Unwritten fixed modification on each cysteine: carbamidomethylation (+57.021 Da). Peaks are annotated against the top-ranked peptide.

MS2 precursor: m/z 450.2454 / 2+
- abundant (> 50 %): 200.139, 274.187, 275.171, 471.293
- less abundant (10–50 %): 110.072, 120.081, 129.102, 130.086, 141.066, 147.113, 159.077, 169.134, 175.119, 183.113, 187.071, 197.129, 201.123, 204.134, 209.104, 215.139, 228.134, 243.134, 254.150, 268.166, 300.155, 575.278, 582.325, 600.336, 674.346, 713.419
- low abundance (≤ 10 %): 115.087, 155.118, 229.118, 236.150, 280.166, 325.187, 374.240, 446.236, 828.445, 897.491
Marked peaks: y1-H2O at 129.102; y1-NH3 at 130.086; y1 at 147.113; a2 at 159.077; PV-CO internal at 169.134; b2 at 187.071; PV internal at 197.129; DL-CO internal at 201.123; y2 at 204.134; LE-CO internal at 215.139; VAG internal at 228.134; DL internal at 229.118; y5(2+) at 236.150; LE internal at 243.134; PVA internal at 268.166; y3 at 275.171; b3 at 300.155; PVAG internal at 325.187; y4 at 374.240; y5 at 471.293; y6-H2O at 582.325; y6 at 600.336; y7 at 713.419; y8 at 828.445
Hits:
- ADLEPVAGK: 0.99
Modifications: none; Molecular formula: C39H66N10O14; Mass error: +0.3 ppm; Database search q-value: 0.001; Measured neutral mass: 898.476 Da; Order not fixed by the main ion series: none

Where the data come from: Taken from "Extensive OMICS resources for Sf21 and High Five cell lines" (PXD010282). Species in the dataset: Spodoptera frugiperda and Trichoplusia ni. Experimental condition: strain: Sf21; material: cells; extract: tryptic peptides, high pH reversed-phase prefractionated; method: MaxQuant Andromeda peak list, HCD FTMS. The sample was digested using trypsin. The peak lists were processed by MaxQuant, which moves fragments of known charge to their 1+ m/z.